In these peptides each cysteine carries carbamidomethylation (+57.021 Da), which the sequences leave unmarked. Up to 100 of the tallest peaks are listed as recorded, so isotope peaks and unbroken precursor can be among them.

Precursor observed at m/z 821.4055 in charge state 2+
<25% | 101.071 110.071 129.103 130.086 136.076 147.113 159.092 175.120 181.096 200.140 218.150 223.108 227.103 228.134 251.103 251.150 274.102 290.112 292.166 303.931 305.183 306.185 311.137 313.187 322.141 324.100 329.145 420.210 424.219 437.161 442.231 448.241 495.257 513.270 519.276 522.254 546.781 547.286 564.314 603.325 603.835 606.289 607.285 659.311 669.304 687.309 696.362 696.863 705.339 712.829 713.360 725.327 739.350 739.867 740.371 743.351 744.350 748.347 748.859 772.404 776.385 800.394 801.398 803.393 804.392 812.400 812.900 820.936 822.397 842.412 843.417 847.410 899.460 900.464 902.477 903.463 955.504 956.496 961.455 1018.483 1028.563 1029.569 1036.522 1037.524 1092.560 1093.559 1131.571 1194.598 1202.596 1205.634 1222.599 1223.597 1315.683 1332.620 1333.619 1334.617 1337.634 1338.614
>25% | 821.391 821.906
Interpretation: YSGELHLVHWN[+0.9840]SAK
Confidence: confident
Molecular formula: C75H108N20O22 | Monoisotopic mass: 1640.7947 Da | Bonds covered: 12 of 13 | Neutral mass: 1640.796 Da
Fragment assignments:
110.071	H immonium
129.103	y1-18
130.086	y1-17
136.076	Y immonium
147.113	y1
159.092	W immonium
200.140	y2-18
218.150	y2
223.108	a2
251.103	b2
251.150	internal-LH
274.102	internal-SGE
290.112	b3-18
305.183	y3
306.185	y3 isotope
420.210	y4
437.161	b4
546.781	y9^2+
547.286	y9^2+ isotope
603.325	y10^2+
606.289	y5
659.311	a6
669.304	b6-18
687.309	b6
696.362	y12^2+
696.863	y12^2+ isotope
712.829	b12^2+
725.327	y6-18
739.350	b13-18^2+
739.867	y13^2+
740.371	y13^2+ isotope
743.351	y6
744.350	y6 isotope
748.347	b13^2+
772.404	a7
800.394	b7
801.398	b7 isotope
812.400	precursor-18^2+
812.900	precursor-18^2+ isotope
842.412	y7
843.417	y7 isotope
899.460	b8
900.464	b8 isotope
955.504	y8
1036.522	b9
1037.524	b9 isotope
1092.560	y9
1093.559	y9 isotope
1205.634	y10
1222.599	b10
1223.597	b10 isotope
1337.634	b11

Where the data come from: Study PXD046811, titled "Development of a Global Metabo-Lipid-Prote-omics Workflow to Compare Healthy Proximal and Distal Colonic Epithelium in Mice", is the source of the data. Species of origin: Mus musculus. Recorded for this sample: genotype: wild type; health: healthy. Peptides were generated by digestion with trypsin. Setup: Q Exactive HF-X, HCD.